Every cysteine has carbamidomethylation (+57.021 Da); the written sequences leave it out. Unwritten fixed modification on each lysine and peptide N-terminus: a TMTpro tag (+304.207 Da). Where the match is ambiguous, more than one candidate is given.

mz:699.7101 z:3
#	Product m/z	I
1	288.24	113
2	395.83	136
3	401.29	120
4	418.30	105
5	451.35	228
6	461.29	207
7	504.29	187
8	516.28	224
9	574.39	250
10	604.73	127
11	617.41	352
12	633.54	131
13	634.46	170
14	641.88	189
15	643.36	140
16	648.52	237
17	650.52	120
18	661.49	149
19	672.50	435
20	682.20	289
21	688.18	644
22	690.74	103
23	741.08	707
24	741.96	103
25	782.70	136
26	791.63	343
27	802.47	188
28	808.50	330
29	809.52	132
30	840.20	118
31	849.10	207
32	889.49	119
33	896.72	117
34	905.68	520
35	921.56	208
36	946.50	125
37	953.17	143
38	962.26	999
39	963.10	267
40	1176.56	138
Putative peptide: IGVSFIDDGSNATDLLR
Confidence in the match: 0.99
Mods: only the fixed ones | Precursor error: +0.5 ppm | Share of listed intensity explained: 66% | Cleavages seen: 13 of 16 | Protein's organism: Homo sapiens
Ion assignments: b16++ = 962.26, b12++ = 741.08, b15++ = 905.68, y5 = 617.41, b13++ = 791.63, b5 = 808.50, b3 = 574.39, b10++ = 648.52, y4 = 516.28, b6 = 921.56, b14++ = 849.10, b6++ = 461.29, y7 = 802.47, b4 = 661.49, b16-H2O++ = 953.17, b4-H2O = 643.36, y11 = 1176.56, b5 isotope = 809.52, b9++ = 604.73, y9 = 946.50, y3 = 401.29, y8 = 889.49, b14-H2O++ or y16++ = 840.20, y2 = 288.24, b1 = 418.30

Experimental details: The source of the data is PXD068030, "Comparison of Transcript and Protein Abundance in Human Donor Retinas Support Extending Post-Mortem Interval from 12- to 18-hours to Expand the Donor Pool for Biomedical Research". The sample under study is from Homo sapiens. Experimental condition: material: retina (macular punch inferior to fovea); mixed in multiplex: post-mortem interval 12 h and 18 h, 7 donors; fraction: high pH fraction 26% acetonitrile. The digestion used trypsin. Fragment spectra were generated by CID and measured on Orbitrap Eclipse. The fragment scans are low resolution (about ±0.5 m/z).